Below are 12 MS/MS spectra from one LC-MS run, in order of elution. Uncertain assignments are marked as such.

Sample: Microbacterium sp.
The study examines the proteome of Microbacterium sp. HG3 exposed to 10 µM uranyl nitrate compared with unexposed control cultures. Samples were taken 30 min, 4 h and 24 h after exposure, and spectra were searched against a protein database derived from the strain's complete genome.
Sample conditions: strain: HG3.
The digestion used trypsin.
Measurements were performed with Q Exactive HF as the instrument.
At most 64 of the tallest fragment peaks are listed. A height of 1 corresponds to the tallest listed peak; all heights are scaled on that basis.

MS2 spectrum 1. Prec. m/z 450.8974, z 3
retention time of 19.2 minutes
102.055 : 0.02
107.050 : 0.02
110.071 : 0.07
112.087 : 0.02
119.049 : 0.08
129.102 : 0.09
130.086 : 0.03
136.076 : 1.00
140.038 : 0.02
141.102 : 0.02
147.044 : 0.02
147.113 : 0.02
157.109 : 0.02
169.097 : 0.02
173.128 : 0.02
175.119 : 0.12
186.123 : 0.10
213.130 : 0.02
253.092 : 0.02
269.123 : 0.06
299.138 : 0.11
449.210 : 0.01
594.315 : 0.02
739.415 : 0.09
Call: none found

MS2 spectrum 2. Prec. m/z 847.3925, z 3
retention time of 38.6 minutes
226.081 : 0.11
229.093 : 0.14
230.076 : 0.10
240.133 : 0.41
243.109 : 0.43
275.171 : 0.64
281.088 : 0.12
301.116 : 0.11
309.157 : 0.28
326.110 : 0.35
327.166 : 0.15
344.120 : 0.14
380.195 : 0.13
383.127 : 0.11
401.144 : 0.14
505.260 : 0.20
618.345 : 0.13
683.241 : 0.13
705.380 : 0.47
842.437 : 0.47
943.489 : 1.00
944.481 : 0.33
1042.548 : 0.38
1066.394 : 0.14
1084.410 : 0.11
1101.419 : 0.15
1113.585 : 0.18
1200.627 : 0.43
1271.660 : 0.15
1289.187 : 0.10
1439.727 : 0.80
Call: unidentified

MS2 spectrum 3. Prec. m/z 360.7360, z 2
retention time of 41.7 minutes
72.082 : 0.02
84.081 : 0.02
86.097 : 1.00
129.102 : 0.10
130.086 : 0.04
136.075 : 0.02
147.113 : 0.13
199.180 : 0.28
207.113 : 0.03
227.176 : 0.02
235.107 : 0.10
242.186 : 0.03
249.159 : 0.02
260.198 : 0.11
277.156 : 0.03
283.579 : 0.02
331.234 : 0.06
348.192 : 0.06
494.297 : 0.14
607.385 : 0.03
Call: no peptide assigned

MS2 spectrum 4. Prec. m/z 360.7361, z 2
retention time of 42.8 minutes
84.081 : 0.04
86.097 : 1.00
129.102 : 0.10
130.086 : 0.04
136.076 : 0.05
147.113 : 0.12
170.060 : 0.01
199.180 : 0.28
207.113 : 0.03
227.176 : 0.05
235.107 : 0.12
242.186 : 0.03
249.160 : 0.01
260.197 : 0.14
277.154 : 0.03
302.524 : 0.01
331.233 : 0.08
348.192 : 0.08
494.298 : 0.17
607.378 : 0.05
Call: unassigned

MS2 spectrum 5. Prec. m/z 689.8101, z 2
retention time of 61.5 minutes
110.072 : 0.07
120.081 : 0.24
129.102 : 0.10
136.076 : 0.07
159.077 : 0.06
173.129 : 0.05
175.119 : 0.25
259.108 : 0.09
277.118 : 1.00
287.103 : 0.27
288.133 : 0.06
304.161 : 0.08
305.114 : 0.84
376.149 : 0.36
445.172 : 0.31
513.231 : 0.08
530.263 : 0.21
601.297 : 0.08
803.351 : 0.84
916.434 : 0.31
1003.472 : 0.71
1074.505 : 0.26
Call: unassigned

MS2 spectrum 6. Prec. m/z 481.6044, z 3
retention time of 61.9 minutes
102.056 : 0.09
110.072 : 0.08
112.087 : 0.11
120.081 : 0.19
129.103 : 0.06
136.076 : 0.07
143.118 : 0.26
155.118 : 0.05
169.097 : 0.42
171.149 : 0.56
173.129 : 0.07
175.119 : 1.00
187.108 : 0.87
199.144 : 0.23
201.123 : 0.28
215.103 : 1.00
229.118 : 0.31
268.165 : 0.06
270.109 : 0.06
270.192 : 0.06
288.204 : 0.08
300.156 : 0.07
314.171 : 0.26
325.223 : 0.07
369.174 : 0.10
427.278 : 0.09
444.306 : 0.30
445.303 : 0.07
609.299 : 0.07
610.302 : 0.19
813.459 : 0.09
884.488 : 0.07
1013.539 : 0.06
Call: VDVVEASIADLRR, 80%
Ions assigned:
mz,ion
175.119,y1
444.306,y3
215.103,b2
314.171,b3
427.278,y3-NH3
813.459,y7-NH3
1013.539,y9-NH3
187.108,a2
171.149,int. VV-CO
173.129,int. SI-CO
199.144,int. VV
201.123,int. SI
229.118,int. VE
270.192,int. LR
300.156,int. VEA
102.056,immonium E
112.087,immonium R-NH3

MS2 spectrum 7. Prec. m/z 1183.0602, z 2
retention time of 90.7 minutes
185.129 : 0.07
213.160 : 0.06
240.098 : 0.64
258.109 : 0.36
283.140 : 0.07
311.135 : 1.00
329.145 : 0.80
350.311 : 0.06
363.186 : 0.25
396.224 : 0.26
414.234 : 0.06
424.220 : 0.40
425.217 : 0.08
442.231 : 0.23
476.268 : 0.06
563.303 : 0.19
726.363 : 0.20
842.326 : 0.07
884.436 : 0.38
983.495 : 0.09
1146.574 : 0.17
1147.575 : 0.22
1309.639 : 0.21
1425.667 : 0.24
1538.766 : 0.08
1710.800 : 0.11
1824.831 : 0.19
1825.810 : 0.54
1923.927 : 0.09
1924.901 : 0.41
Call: no peptide assigned
Several fragments fit a peptide of similar m/z: EQAIVNGDIDYYVGTYSITDK/2 at m/z 1182.57, with b2 258.109, b3 329.145, y3 363.186, b4 442.231, y4 476.268, y5 563.303, y6 726.363, y8 884.436, y10 1146.574, y11 1309.639

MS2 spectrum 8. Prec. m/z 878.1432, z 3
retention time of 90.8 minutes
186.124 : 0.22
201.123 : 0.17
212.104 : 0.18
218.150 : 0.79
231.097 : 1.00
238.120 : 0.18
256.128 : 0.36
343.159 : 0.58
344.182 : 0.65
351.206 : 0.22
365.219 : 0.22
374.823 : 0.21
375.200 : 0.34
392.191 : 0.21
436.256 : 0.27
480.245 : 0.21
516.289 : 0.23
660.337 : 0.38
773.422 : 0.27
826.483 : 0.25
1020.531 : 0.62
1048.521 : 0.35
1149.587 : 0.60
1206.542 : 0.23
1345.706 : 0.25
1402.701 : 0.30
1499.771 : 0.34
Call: no reliable match

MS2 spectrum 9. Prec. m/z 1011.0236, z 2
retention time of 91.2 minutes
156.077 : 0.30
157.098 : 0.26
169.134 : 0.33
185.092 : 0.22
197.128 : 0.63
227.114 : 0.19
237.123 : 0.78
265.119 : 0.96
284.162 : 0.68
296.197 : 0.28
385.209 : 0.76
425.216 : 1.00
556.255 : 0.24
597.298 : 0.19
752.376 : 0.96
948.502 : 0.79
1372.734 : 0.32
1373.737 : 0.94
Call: none found

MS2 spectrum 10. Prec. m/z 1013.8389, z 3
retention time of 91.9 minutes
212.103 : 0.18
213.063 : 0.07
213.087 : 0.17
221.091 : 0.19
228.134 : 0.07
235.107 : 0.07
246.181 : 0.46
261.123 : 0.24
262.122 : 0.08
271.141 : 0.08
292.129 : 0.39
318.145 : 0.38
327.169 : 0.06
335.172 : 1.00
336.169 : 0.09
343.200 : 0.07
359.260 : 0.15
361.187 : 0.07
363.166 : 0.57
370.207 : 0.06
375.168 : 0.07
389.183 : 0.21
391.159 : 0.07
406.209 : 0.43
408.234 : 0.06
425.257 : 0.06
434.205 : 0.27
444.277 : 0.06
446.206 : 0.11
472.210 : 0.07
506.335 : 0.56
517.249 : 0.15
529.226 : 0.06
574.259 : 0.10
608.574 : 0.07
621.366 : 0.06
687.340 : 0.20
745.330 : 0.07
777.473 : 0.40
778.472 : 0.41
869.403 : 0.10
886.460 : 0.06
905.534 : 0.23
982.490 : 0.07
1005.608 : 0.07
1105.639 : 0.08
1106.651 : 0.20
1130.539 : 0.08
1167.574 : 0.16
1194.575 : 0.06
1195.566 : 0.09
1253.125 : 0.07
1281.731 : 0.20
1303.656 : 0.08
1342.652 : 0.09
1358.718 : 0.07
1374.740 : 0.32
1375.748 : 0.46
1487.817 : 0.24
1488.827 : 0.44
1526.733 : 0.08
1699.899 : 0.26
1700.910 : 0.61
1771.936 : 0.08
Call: no confident match
Several fragments fit a peptide of similar m/z: AAGYATGLGDEGGFAPDLPSNREGLDFLVK/3 at m/z 1013.17, with y2 246.181, b4 363.166, b5 434.205, y4 506.335, y12 1374.740, y13 1487.817, y15 1699.899

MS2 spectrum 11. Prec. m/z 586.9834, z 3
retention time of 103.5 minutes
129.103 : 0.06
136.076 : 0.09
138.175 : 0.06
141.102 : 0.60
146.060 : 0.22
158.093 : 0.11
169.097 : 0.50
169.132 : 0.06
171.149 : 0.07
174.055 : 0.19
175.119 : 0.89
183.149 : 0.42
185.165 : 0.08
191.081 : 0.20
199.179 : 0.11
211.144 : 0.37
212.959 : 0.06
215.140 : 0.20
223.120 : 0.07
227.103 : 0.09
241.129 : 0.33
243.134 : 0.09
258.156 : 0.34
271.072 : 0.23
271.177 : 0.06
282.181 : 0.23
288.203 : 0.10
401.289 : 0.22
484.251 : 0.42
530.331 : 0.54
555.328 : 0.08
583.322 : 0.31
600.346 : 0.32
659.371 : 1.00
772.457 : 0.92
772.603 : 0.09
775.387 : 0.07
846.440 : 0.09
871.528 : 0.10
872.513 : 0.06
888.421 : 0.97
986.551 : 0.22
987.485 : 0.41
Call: no reliable match

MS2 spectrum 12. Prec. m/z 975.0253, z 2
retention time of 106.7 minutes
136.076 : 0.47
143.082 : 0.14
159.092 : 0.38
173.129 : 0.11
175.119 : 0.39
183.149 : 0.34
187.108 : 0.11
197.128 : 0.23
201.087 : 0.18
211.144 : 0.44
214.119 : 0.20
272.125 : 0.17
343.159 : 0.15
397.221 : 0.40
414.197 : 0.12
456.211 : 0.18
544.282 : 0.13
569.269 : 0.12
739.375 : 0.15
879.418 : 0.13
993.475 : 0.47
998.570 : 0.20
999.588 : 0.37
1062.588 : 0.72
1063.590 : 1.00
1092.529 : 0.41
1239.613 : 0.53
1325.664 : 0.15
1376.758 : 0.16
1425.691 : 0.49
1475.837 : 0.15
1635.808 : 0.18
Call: ITVPLWFVNGQYDQLR, 90%
Ions assigned:
mz,ion
175.119,y1
993.475,y8
1239.613,y10
1425.691,y11
197.128,b2-H2O
397.221,int. PLW
136.076,immonium Y
159.092,immonium W